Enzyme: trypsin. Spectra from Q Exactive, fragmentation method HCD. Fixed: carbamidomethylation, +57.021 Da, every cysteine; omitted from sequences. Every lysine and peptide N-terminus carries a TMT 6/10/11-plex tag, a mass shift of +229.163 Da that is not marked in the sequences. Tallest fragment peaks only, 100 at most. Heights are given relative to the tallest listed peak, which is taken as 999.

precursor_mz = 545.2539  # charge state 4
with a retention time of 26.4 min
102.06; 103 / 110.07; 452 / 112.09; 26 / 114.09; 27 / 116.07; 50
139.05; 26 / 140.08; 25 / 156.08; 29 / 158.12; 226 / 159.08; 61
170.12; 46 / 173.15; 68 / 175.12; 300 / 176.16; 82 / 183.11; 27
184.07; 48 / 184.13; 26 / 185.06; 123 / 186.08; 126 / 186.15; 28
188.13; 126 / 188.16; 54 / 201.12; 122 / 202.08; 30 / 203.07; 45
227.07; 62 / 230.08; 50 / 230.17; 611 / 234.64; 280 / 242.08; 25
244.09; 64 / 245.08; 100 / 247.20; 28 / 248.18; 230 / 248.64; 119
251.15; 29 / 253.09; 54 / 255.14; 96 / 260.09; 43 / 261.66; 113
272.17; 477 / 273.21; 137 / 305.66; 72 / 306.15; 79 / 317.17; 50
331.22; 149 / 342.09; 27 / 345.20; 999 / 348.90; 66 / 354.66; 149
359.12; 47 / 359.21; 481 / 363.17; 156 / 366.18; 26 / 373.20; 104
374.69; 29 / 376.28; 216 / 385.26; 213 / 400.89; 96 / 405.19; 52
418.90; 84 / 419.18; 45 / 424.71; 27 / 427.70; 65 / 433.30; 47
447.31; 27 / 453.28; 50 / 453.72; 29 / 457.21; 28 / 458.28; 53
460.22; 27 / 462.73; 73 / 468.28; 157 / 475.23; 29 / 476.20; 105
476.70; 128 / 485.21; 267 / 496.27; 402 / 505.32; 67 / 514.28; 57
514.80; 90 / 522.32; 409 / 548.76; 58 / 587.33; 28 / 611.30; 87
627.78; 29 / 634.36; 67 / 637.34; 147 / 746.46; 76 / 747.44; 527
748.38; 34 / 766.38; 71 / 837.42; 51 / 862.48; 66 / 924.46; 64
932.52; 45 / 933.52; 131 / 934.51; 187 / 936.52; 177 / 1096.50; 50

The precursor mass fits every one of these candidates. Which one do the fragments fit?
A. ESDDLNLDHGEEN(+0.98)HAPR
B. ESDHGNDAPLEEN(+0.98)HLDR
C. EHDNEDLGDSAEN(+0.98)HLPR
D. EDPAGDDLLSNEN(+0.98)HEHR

C.

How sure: 99%
Fragment annotation: y1 at 175.12, y2 at 272.17, y3 at 385.26, y4 at 522.32, y4²⁺ at 261.66, y5 at 637.34, y6 at 766.38, y7 at 837.42, y8 at 924.46, y8²⁺ at 462.73, y10 at 1096.50, y10²⁺ at 548.76, b1 at 359.21, b2 at 496.27, b2²⁺ at 248.64, b3 at 611.30, b3²⁺ at 306.15, b4²⁺ at 363.17, b5²⁺ at 427.70, b6²⁺ at 485.21, b9²⁺ at 627.78, y2-NH3 at 255.14, y6-H2O at 748.38, y6-H2O²⁺ at 374.69, y8-H2O²⁺ at 453.72, b4-NH3²⁺ at 354.66, b5-NH3²⁺ at 419.18, b6-H2O²⁺ at 476.20, b6-NH3²⁺ at 476.70, a1 at 331.22, a2 at 468.28, int(SA) at 159.08, int(DS-H2O) at 185.06, int(DN-CO) at 202.08, int(DS) at 203.07, int(ED-H2O) at 227.07, int(DN) at 230.08, int(GDS-H2O) at 242.08, int(NE) at 244.09, int(ED) at 245.08, int(HL) at 251.15, int(HD) at 253.09, int(GDS) at 260.09, int(DNE) at 359.12, int(N(+0.98)HL) at 366.18, Imm-E at 102.06, Imm-H at 110.07, Imm-R-NH3 at 112.09, tag ion at 230.17